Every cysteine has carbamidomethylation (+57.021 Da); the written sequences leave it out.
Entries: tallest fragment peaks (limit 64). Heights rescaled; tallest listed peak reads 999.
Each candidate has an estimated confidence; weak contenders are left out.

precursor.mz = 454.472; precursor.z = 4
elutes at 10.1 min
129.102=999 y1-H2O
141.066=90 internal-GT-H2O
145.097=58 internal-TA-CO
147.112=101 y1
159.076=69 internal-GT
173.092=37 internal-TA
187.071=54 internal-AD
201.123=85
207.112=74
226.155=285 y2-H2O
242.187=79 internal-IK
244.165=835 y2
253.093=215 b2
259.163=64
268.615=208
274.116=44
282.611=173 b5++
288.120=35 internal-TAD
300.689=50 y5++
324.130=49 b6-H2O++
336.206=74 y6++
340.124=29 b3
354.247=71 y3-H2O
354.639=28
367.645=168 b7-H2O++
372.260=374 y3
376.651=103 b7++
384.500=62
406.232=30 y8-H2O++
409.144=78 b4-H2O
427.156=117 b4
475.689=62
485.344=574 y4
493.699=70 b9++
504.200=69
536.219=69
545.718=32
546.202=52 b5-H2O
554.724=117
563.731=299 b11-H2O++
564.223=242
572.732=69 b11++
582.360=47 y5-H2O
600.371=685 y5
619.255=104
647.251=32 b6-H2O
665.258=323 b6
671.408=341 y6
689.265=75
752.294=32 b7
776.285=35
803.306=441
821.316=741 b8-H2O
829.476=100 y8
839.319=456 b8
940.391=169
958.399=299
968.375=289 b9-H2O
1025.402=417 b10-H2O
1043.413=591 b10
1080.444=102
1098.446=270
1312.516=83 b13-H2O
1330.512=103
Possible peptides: {"HDSSHTSSFGTADIKPK": "99%"}
Calculated monoisotopic mass: 1813.8595 Da; Explained intensity: 77%; Cleavages seen: 15 of 16; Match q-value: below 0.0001; From protein: Uncharacterized protein (SMACR_05340, A0A8S8ZSR6); Residues: 182-198; Organism: Sordaria macrospora; Measured neutral mass: 1813.859 Da

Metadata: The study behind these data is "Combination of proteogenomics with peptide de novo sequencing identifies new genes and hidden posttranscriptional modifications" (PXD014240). organism=Sordaria macrospora. The sample: strain: R19027 (wild type); genotype: wild type; genome: PRJNA391581; material: mycelium; time: 7 days; medium: BMM liquid medium; method: trypsin digestion, pH 8. Proteins were digested with trypsin.